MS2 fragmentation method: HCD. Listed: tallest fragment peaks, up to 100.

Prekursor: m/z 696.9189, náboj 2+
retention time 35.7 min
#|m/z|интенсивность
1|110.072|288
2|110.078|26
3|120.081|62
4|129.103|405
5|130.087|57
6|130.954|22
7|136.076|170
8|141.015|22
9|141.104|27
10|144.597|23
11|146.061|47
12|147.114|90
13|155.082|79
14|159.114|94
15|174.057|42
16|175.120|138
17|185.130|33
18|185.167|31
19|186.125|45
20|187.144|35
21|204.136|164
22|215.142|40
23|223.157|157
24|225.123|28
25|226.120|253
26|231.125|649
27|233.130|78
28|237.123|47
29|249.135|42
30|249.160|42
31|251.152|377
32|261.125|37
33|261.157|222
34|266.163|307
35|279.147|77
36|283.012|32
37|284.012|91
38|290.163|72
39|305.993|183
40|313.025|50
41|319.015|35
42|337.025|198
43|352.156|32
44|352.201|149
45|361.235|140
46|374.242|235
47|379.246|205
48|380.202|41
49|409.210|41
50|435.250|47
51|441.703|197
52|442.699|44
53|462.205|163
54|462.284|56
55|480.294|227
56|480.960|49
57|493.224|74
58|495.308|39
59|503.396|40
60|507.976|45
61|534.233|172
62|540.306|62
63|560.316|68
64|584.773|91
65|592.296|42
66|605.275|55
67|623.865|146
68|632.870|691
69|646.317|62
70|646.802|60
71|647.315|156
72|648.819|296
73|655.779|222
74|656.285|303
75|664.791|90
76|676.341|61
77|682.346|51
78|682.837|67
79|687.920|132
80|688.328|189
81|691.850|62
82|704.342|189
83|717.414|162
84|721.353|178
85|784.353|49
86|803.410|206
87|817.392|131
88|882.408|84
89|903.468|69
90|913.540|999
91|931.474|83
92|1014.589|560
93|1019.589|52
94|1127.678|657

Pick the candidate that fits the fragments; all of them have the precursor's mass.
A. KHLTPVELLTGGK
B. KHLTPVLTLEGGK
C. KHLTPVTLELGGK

C, sequence KHLTPVTLELGGK. How many b and y ions does each candidate match? 12 for A, 12 for B and 14 for C.

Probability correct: 99%
Ions assigned:
913.54,y(9)
632.87,y(12)++
1127.68,y(11)
1014.59,y(10)
129.10,y(1)-H2O
251.15,HL internal
266.16,b(2)
110.07,imm. H
374.24,y(4)
480.29,b(4)
261.16,y(3)
379.25,b(3)
204.14,y(2)
717.41,y(7)
223.16,HL-CO internal
352.20,HLT internal
623.87,b(12)++
361.24,b(3)-H2O
147.11,y(1)
560.32,b(5)-NH3
540.31,PVTLE internal
130.09,y(1)-NH3
462.28,b(4)-H2O
1019.59,b(9)
186.13,y(2)-H2O
249.14,b(2)-NH3
215.14,LT internal
187.14,LT-CO internal